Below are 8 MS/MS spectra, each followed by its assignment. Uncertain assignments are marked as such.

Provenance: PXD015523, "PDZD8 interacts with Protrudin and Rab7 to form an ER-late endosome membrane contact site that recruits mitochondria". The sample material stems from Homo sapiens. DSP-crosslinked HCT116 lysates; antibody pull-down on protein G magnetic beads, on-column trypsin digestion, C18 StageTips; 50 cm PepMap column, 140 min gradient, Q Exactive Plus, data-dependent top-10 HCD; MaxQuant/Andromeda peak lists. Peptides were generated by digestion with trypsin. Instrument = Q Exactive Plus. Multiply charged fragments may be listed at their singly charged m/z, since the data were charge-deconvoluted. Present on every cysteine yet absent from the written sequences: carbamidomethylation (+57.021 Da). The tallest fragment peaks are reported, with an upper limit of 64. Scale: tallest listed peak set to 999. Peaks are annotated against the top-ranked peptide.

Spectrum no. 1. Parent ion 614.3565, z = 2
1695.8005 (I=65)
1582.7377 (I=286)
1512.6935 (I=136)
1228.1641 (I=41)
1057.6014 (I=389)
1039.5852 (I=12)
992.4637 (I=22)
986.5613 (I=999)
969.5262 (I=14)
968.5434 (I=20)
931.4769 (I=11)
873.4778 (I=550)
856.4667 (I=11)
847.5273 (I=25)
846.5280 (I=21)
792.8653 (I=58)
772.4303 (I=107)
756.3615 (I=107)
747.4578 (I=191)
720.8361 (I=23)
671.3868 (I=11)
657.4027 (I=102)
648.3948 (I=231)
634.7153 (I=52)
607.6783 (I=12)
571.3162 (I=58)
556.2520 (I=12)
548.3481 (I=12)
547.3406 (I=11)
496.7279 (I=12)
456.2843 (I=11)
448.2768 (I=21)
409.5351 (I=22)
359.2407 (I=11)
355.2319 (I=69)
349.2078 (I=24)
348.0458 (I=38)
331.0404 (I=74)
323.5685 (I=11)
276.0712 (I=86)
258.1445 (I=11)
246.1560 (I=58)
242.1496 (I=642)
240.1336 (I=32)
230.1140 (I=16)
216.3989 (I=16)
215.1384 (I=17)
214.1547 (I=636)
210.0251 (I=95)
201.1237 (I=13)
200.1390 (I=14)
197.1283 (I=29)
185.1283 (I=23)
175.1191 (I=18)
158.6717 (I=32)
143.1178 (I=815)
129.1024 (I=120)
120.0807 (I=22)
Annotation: -
Best hit: no peptide assigned
Observed mass: 1226.698 Da

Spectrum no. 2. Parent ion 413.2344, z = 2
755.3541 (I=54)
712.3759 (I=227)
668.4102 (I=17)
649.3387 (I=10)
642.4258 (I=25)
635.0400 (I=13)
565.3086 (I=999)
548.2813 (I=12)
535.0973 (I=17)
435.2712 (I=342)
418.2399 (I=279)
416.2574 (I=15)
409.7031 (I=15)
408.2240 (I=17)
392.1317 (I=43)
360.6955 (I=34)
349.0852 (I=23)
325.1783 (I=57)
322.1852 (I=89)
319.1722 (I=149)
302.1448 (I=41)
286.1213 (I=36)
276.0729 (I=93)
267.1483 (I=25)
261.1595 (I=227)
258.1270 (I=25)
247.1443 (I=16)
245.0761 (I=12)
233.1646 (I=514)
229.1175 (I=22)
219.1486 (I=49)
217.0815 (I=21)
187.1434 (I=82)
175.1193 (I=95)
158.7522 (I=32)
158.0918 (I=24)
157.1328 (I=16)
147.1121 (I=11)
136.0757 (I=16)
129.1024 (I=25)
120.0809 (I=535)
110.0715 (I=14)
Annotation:
175.1193  y1
319.1722  y3
418.2399  y4
565.3086  y5
712.3759  y6
261.1595  b2
408.2240  b3
158.0918  y1-17
302.1448  y3-17
548.2813  y5-17
233.1646  a2
219.1486  internal FV-28
247.1443  internal FV
120.0809  imm F
Best hit: LFFVGSR (moderate)
Observed mass: 824.454 Da

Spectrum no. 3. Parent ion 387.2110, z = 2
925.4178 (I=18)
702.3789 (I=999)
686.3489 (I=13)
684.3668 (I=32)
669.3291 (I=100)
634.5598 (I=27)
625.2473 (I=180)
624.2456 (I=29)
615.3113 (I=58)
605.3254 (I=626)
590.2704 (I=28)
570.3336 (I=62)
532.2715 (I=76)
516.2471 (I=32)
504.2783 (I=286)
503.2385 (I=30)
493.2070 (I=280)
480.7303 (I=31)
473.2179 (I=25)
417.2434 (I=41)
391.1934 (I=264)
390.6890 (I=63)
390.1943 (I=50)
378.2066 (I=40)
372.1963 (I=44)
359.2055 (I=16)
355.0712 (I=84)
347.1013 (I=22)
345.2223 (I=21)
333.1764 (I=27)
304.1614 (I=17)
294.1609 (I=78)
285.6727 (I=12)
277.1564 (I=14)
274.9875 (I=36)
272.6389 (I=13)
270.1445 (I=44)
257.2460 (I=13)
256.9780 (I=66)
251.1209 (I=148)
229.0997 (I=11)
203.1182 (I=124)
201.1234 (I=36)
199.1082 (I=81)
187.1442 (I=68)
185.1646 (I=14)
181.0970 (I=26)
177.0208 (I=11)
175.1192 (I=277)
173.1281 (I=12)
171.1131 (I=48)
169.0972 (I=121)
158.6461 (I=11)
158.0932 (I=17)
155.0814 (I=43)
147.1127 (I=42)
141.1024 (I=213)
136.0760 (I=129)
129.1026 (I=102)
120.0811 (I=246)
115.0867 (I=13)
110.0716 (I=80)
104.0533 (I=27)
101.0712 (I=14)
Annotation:
175.1192  y1
304.1614  y2
391.1934  y3
504.2783  y4
605.3254  y5
702.3789  y6
169.0972  b2
270.1445  b3
158.0932  y1-17
294.1609  y5-18^2
684.3668  y6-18
141.1024  a2
378.2066  precursor-18^2
171.1131  internal PT-28
173.1281  internal IS-28
181.0970  internal PT-18
199.1082  internal PT
201.1234  internal IS
Best hit: APTISER (strong)
Observed mass: 772.407 Da

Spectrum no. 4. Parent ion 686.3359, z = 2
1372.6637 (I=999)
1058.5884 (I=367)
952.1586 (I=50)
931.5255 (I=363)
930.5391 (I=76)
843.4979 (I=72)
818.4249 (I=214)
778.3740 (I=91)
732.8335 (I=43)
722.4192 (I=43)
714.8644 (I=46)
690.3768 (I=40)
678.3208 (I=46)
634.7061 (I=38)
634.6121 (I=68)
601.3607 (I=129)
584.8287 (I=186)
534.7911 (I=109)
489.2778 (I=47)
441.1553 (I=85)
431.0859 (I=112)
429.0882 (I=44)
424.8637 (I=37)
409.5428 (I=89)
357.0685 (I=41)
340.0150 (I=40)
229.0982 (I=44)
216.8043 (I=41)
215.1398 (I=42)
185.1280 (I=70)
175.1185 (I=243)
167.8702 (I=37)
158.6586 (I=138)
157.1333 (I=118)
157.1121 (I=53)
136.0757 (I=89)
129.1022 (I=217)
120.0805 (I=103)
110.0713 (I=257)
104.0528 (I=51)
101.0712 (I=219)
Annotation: -
Best hit: no confident match
Observed mass: 1370.657 Da

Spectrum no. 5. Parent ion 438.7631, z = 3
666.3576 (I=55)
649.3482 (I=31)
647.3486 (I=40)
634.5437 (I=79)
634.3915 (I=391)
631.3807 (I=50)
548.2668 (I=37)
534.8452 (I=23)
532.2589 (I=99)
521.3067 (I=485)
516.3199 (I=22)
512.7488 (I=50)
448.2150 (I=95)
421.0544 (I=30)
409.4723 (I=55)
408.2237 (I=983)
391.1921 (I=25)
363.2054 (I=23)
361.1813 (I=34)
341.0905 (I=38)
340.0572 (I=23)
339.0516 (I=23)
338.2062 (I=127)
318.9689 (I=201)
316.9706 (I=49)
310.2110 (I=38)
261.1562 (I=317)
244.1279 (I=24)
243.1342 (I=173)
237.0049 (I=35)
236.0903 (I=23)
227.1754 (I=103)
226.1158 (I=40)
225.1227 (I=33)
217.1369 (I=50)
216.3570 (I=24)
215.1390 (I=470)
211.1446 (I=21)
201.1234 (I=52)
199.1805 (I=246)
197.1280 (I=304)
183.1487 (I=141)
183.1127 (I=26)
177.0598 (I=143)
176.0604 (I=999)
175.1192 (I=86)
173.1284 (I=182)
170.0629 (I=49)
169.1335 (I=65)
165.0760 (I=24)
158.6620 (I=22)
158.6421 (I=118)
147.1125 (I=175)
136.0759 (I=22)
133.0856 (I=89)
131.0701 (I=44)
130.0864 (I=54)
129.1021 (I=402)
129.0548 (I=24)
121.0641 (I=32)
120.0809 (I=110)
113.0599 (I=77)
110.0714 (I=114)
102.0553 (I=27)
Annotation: -
Best hit: unknown
Observed mass: 1313.267 Da

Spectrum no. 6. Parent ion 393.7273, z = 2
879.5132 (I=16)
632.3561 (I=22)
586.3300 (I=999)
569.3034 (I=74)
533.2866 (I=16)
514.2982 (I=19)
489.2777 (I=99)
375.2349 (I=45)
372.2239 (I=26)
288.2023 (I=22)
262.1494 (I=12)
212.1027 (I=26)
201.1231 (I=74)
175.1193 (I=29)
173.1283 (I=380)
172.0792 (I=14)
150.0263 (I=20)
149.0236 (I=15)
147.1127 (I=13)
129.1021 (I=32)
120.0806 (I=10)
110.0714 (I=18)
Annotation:
175.1193  y1
262.1494  y2
375.2349  y3
489.2777  y4
586.3300  y5
201.1231  b2
569.3034  y5-17
173.1283  a2
212.1027  internal PN
Best hit: SLPNLSR (strong)
Observed mass: 785.440 Da

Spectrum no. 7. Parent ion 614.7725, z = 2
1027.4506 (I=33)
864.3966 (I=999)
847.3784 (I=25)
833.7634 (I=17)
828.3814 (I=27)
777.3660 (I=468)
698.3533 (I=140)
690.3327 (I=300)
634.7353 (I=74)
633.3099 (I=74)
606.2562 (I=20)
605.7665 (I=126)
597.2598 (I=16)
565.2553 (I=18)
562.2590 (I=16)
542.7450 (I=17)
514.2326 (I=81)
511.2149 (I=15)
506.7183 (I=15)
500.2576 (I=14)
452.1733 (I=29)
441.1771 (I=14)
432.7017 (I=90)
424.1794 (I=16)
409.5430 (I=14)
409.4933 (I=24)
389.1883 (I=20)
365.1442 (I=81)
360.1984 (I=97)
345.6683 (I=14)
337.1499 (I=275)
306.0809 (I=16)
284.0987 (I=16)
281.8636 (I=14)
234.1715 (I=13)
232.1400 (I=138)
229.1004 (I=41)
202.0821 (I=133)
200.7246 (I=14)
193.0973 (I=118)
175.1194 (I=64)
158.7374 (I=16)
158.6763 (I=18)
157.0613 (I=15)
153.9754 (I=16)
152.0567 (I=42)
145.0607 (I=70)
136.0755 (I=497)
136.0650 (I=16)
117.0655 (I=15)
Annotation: -
Best hit: unassigned
Observed mass: 1227.530 Da

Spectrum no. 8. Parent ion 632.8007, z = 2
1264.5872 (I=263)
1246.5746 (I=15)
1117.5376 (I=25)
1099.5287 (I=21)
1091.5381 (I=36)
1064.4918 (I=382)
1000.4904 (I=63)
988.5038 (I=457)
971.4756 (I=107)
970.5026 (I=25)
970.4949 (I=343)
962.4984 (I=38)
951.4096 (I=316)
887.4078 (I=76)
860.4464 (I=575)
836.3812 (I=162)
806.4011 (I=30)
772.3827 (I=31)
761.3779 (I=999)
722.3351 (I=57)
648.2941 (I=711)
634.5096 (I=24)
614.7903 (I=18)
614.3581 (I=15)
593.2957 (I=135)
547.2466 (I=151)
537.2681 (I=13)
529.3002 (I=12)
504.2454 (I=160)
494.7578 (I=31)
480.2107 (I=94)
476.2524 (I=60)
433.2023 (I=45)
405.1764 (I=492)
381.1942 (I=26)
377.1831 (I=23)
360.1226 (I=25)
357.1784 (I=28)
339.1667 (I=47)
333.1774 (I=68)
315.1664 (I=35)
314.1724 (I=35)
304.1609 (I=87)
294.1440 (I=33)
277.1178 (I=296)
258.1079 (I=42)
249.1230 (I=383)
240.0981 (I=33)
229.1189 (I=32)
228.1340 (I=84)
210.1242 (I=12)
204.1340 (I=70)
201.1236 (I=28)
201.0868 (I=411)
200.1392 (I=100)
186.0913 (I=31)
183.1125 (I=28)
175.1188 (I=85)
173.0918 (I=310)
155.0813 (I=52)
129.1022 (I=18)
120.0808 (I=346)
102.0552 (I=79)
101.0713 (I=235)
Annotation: -
Best hit: unidentified
Observed mass: 1263.587 Da